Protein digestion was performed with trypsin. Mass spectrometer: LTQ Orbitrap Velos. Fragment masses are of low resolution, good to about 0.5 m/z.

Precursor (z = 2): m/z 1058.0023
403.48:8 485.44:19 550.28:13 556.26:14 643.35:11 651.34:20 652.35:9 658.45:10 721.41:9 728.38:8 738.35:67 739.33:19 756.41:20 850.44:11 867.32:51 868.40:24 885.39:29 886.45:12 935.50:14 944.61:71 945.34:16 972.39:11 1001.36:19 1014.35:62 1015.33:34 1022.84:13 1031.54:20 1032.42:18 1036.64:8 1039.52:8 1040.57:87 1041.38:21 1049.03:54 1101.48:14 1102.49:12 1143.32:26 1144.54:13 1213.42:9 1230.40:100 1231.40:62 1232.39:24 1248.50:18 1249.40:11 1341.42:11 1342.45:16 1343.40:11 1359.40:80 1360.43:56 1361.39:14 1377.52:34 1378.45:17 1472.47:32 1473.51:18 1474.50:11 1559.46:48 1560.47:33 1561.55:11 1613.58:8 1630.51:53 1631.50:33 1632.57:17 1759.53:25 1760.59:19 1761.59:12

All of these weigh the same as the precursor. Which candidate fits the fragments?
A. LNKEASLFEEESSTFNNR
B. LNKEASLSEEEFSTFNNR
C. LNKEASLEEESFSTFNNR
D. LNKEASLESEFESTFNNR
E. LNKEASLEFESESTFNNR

LNKEASLESEFESTFNNR, candidate D.

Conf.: 99%
Labelled peaks: 550.28 [y4], 556.26 [b5], 643.35 [b6], 651.34 [y5], 652.35 [y5 isotope], 728.38 [a7], 738.35 [y6], 756.41 [b7], 867.32 [y7], 885.39 [b8], 886.45 [b8 isotope], 935.50 [y16-18^2+], 944.61 [y16^2+], 972.39 [b9], 1001.36 [y17^2+], 1014.35 [y8], 1015.33 [y8 isotope], 1049.03 [precursor-18^2+], 1101.48 [b10], 1102.49 [b10 isotope], 1143.32 [y9], 1213.42 [y10-17], 1230.40 [y10], 1231.40 [y10 isotope], 1248.50 [b11], 1249.40 [b11 isotope], 1341.42 [y11-18], 1342.45 [y11-17], 1343.40 [y11-17 isotope], 1359.40 [y11], 1360.43 [y11 isotope], 1377.52 [b12], 1378.45 [b12 isotope], 1472.47 [y12], 1473.51 [y12 isotope], 1559.46 [y13], 1560.47 [y13 isotope], 1613.58 [y14-17], 1630.51 [y14], 1631.50 [y14 isotope], 1759.53 [y15], 1760.59 [y15 isotope]